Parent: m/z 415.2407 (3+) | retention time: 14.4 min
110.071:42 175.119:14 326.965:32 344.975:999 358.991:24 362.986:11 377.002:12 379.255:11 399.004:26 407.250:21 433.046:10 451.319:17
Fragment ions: imm(H) (110.071); b3+ (407.250); y1+ (451.319); a3+ (379.255)
Suggested sequence: RIHQEEK[TMTpro] (50%)

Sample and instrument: In terms of species, the sample is from Mus musculus. Sample details: material: chondrocytes; extract: total protein (unenriched); fraction: 11. Cleavage enzyme: trypsin. Spectra from Orbitrap Fusion Lumos.